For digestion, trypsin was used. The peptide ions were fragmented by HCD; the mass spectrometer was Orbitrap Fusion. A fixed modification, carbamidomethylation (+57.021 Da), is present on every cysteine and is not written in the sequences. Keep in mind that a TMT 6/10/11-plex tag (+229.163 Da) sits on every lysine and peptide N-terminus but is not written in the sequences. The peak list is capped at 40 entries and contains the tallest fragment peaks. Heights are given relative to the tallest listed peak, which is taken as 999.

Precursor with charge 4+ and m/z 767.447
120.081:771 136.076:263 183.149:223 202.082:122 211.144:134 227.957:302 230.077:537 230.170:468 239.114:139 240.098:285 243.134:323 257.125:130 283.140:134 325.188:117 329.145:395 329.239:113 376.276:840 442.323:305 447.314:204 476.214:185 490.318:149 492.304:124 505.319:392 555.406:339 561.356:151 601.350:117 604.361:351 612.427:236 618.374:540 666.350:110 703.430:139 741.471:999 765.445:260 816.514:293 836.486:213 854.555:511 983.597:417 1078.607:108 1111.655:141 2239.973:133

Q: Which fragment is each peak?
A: 120.081: F immonium, 183.149: PI-CO internal, 211.144: PI internal, 230.170: cleaved tag, 243.134: EL internal, 257.125: QQ internal, 283.140: ANP internal, 325.188: NPI internal, 329.239: b1, 376.276: y1, 442.323: b2, 447.314: y2, 555.406: b3, 561.356: y3, 601.350: y4-NH3, 612.427: b4, 618.374: y4, 741.471: b5, 765.445: y5, 836.486: y6, 854.555: b6, 983.597: b7, 1078.607: y8, 1111.655: b8

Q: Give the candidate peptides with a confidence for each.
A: {"VLIGELEQQLLQANPILEAFGNAK": "very strong"}

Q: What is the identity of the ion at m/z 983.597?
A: Ion b7 is the peak at m/z 983.597: the first 7 residues (VLIGELE), charge 1+.